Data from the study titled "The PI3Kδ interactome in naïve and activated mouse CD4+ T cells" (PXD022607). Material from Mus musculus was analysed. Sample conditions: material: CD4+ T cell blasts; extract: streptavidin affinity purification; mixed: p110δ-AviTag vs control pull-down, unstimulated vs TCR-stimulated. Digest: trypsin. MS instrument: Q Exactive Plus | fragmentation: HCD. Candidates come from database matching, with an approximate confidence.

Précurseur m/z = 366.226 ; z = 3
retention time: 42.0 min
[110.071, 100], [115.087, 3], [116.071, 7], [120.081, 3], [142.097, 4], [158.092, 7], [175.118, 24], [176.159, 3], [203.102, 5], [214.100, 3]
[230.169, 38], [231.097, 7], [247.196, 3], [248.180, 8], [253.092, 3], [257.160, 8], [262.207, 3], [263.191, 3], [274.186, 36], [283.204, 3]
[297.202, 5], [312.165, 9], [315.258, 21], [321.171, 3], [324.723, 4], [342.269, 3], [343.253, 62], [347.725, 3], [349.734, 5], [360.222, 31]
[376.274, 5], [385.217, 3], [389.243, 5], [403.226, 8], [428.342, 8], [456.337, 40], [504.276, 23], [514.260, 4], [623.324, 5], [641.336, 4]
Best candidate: [TMT6plex]-LIHTEVR
Probability: 0.99
PTMs: a TMT 6/10/11-plex tag on the N-terminus | Chemical formula: C46[13C]4H86N13[15N]O13 | Monoisotopic mass: 1095.6603 Da | Bonds covered: 6 of 6 | Residues whose order the peaks leave open: none
Peak annotations:
  110.071 immonium H
  158.092 y_1-NH3
  175.118 y_1
  203.102 int(TE-CO)
  230.169 cleaved tag
  231.097 int(TE)
  257.160 y_2-NH3
  274.186 y_2
  297.202 b_3 2+
  312.165 y_5-H2O 2+
  315.258 a_1
  321.171 y_5 2+
  343.253 b_1
  347.725 b_4 2+
  360.222 precursor-H2O 3+
  385.217 y_3-H2O
  403.226 y_3
  428.342 a_2
  456.337 b_2
  504.276 y_4
  623.324 y_5-H2O
  641.336 y_5